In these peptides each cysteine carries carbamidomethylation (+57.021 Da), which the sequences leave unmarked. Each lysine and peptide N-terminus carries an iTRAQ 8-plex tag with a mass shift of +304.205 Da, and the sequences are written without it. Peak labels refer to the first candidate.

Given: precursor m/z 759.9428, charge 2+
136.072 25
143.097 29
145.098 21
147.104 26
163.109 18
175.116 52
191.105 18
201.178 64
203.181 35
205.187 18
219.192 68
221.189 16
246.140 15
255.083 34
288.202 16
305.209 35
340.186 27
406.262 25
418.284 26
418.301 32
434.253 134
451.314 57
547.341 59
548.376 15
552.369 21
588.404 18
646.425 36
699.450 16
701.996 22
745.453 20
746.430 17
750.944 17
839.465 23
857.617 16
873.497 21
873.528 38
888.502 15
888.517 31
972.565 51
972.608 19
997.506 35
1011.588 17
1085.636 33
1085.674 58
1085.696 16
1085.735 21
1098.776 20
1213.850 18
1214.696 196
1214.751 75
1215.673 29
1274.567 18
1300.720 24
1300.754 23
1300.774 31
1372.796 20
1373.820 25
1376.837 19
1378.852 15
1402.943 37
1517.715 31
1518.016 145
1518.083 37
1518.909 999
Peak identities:
175.116,y1
288.202,y2
745.453,y6
873.497,y7
972.565,y8
1085.636,y9
434.253,b1
547.341,b2
888.517,b5
1214.696,b8-NH3
406.262,a1
750.944,prec-H2O++
Call: ELVQNMLVLR - secure
Modified residues: only the fixed ones
Formula: C60[13C]7H119N18[15N]O18S
Calculated mass: 1517.8906 Da
Bonds covered: 7 of 9
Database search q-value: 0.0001
Measured neutral mass: 1517.871 Da
Order taken from the database: M6-V8

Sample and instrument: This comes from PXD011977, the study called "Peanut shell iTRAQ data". Species: Arachis hypogaea. Enzymatic digestion was performed using trypsin. Measured on TripleTOF 5600.